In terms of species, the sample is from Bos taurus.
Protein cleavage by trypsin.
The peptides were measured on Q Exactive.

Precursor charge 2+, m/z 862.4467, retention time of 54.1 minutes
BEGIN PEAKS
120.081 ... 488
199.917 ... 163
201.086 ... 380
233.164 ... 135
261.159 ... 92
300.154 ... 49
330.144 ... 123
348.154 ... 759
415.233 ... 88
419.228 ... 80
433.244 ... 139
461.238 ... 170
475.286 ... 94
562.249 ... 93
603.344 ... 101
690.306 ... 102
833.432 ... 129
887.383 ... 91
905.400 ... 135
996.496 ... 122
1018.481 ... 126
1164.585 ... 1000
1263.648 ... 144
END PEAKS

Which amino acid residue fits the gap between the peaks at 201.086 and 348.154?
The gap amounts to 147.068; the matching residue is phenylalanine (F) at residue mass 147.068.

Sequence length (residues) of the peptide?
Its length is 15 residues.

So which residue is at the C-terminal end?
Residue: lysine (K).

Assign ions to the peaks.
475.286 → y4
603.344 → y5
833.432 → y7
996.496 → y8
1164.585 → y10
1263.648 → y11
201.086 → b2
348.154 → b3
461.238 → b4
330.144 → b3-H2O
433.244 → a4
233.164 → internal FI-CO
261.159 → internal FI
562.249 → internal PAYTE
690.306 → internal PAYTEQ
120.081 → immonium F

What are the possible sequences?
EAFIVPAYTEQSQIK
Estimated probability: 0.99
Next best: none found

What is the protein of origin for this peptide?
Gamma-secretase subunit PEN-2 (PSENEN, Q5G235), residues 40 to 54.

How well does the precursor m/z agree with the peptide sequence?
Using the theoretical m/z of 862.4487, one obtains an error of -2.3 ppm.